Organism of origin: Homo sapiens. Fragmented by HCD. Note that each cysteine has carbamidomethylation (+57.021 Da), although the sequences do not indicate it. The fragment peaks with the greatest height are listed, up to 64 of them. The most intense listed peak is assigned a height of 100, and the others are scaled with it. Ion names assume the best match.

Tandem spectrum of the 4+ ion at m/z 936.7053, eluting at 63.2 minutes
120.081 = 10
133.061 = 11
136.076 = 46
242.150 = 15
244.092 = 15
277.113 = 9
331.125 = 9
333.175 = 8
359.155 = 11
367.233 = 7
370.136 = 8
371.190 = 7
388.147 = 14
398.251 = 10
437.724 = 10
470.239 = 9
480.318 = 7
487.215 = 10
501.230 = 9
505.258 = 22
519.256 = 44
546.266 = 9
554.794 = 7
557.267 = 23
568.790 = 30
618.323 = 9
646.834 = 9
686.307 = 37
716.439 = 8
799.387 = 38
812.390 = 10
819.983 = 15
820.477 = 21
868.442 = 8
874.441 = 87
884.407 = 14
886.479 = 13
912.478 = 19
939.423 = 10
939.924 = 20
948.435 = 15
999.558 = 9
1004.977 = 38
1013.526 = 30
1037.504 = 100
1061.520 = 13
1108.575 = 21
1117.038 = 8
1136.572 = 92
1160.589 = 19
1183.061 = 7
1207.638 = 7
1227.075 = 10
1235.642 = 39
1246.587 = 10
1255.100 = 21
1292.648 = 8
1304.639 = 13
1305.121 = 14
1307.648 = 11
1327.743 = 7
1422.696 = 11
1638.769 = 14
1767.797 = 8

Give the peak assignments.
333.175 y3 +EGK | 470.239 y4 +H | 557.267 y5 +S | 686.307 y6 +E | 799.387 y7 +I | 912.478 y8 +L | 1013.526 y9 +T | 1160.589 y10 +F | 1422.696 y12 +DF | 1638.769 y14 +SE | 1767.797 y15 +E | 884.407 y15++ | 948.435 y16++ +Q | 1004.977 y17++ +L | 1061.520 y18++ +I | 1183.061 y20++ +DQ | 1255.100 y22++ +GS | 242.150 b3 +AGL | 398.251 b4 +R | 874.441 b8 | 437.724 b8++ | 1037.504 b9 +Y | 519.256 b9++ | 1136.572 b10 +V | 568.790 b10++ | 1235.642 b11 +V | 618.323 b11++ | 646.834 b12++ +G | 868.442 b16++ | 939.423 y16-H2O++ | 939.924 y16-NH3++ | 1117.038 y19-NH3++ | 1246.587 y22-NH3++ | 1108.575 a10 | 1207.638 a11 | 244.092 internal DQ | 331.125 internal SDQ | 359.155 internal VGSD | 371.190 internal LQE | 388.147 internal GSDQ | 120.081 imm F | 136.076 imm Y

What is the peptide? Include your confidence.
* AGLRPYTDYVVGSDQILQESEDFFTLIESHEGK, confident, 99%

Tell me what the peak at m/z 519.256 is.
You are looking at b9++ at m/z 519.256, which corresponds to the first 9 residues (AGLRPYTDY), charge 2+.

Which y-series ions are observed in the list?
y3, y4, y5, y6, y7, y8, y9, y10, y12, y14, y15, y16, y17, y18, y20 and y22.

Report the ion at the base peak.
The identity of the m/z 1037.504 peak is b9: the first 9 residues (AGLRPYTDY), charge 1+.

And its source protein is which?
Golgi reassembly-stacking protein 1 (GORASP1, Q9BQQ3), residues 127 to 159.